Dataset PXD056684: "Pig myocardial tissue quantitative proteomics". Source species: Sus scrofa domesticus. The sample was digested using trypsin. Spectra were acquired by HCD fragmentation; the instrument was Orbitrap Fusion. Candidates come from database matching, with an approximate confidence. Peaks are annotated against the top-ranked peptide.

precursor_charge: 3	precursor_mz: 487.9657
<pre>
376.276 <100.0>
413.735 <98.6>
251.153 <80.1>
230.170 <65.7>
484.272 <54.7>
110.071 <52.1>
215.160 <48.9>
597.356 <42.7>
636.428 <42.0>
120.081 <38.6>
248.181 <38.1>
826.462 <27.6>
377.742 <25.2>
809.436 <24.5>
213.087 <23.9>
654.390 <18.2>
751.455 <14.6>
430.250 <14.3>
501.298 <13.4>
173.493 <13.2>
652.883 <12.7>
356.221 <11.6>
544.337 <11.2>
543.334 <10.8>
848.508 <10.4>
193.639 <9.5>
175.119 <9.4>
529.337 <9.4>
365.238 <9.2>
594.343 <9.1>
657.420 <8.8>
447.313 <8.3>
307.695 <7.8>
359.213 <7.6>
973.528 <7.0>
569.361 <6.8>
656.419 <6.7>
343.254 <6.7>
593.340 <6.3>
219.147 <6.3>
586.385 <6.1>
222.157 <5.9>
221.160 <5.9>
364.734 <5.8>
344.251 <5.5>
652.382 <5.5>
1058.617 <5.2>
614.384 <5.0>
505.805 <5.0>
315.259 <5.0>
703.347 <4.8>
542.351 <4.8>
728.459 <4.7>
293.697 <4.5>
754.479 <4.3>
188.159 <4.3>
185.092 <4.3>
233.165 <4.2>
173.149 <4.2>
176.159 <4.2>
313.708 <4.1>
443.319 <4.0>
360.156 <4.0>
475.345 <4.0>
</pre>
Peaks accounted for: y1 at 376.276; b5^2 at 413.735; b2^2 at 251.153; cleaved tag at 230.170; b2-NH3 at 484.272; b3-NH3 at 597.356; y3 at 636.428; imm(F) at 120.081; b5 at 826.462; b5-NH3 at 809.436; int(PD) at 213.087; y4 at 751.455; b2 at 501.298; b4^2 at 356.221; y5 at 848.508; b1^2 at 193.639; b3^2 at 307.695; b6 at 973.528; a3 at 586.385; y7-H2O at 1058.617; b3 at 614.384; int(PD-CO) at 185.092; int(PDF) at 360.156
Top candidate: (tmt)-RDLPDFLK(tmt)
Certainty: high, 99%
Not ruled out: none close
Backbone bonds with an ion: 7 of 7
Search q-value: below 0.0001
Stretches of unproven order: none